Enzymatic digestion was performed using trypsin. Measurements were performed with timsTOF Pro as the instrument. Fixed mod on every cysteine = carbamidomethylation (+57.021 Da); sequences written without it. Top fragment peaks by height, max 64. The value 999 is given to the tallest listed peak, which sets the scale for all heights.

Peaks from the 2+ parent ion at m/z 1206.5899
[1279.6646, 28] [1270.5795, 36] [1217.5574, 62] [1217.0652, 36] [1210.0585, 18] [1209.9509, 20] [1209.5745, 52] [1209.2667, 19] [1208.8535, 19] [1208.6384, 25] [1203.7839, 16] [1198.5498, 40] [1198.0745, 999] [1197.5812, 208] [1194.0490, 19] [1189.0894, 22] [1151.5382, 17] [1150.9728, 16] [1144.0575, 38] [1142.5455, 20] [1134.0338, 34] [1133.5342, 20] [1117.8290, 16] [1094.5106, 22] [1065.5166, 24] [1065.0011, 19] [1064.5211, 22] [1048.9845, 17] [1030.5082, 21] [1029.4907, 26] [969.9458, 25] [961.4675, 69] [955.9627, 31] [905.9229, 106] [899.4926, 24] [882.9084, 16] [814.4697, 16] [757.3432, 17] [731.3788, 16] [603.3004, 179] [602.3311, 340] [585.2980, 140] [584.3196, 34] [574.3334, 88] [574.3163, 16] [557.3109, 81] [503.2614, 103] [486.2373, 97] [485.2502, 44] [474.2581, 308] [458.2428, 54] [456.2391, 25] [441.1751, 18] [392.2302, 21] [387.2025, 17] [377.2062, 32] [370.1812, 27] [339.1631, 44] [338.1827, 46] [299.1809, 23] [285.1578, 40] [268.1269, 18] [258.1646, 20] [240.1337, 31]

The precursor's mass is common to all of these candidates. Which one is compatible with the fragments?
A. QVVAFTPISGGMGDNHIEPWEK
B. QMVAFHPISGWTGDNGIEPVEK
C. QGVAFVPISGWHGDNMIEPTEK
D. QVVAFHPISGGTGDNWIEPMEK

(C)
The matched b and y ions number 2 for A, 2 for B, 16 for C and 2 for D.

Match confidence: 99%
Annotation:
268.13	b3-NH3
285.16	b3
338.18	b4-H2O
339.16	b4-NH3
377.21	y3
456.24	y4-H2O
474.26	y4
485.25	b5-H2O
486.24	b5-NH3
503.26	b5
574.33	a6
584.32	b6-H2O
585.30	b6-NH3
602.33	b6
603.30	y5
757.34	y13++
899.49	b9
905.92	y16++
961.47	y8
969.95	b18++
1064.52	y19++
1133.53	y10
1134.03	y21-NH3++
1142.55	y21++
1197.58	parent-H2O++
1198.07	parent-NH3++
1270.58	y11
1279.66	b12